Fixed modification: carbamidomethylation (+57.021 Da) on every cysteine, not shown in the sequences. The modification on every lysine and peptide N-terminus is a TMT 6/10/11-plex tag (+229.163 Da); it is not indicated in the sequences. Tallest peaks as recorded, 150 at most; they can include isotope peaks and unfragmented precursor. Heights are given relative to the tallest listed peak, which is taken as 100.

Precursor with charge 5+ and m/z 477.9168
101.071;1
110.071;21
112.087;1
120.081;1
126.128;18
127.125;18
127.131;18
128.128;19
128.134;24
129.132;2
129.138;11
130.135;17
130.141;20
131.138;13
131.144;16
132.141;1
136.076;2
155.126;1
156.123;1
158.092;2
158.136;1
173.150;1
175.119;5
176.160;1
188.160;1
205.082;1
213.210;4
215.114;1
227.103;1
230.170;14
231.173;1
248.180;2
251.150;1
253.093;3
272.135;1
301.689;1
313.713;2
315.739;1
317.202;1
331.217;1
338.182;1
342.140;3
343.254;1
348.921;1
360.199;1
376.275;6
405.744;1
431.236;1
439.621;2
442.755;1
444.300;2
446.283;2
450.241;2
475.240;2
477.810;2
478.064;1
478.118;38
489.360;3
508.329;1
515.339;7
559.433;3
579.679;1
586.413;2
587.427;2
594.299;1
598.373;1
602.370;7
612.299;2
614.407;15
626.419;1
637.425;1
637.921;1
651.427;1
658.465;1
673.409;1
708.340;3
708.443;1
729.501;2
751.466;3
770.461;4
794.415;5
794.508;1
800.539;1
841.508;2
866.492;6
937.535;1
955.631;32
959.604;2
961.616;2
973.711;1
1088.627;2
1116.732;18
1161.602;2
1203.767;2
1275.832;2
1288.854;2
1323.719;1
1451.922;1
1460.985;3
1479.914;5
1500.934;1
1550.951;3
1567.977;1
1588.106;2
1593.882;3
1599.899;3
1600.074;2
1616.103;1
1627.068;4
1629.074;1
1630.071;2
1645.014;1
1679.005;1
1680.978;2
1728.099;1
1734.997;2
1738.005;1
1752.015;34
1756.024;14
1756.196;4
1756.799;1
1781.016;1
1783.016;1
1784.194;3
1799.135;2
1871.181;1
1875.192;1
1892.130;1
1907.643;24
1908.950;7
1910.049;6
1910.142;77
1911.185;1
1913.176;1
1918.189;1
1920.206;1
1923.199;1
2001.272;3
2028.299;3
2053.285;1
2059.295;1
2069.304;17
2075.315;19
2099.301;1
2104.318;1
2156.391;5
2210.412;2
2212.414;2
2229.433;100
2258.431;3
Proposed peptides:
- KAAATKKPAPEK, 0.90
Mass error: -0.7 ppm | Explained intensity: 28% | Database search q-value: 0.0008 | Organism: Homo sapiens | Order taken from the database: T5-K7, P10-E11
Ions assigned: reporter ion (126.128), reporter ion (127.125), reporter ion (127.131), reporter ion (128.128), reporter ion (128.134), reporter ion (129.132), reporter ion (129.138), reporter ion (130.135), reporter ion (130.141), reporter ion (131.138), reporter ion (131.144), reporter ion 13C (132.141), whole tag (230.170), whole tag 13C (231.173), y3^2+ (301.689), y1 (376.275), a1 (559.433), b1 (587.427), y3 (602.370), b2 (658.465), y4 (673.409), b3 (729.501), y5 (770.461), b4 (800.539), a7 (1588.106), b7 (1616.103), y10 (1728.099), a9 (1756.196), b9 (1784.194), y11 (1799.135)

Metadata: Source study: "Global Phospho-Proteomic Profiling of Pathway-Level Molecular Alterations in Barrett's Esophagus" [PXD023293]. Sample origin: Homo sapiens. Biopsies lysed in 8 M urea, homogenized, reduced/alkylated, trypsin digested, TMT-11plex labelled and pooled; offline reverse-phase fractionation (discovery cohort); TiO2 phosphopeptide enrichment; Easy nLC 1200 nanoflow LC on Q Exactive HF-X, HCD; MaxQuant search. Recorded for this sample: material: esophageal biopsy; multiplexed: Barrett's esophagus, paired adjacent normal and non-Barrett's control biopsies. Enzyme: trypsin. Spectra from Q Exactive HF-X. Fragment peaks have been charge-reduced to 1+ wherever their charge could be determined.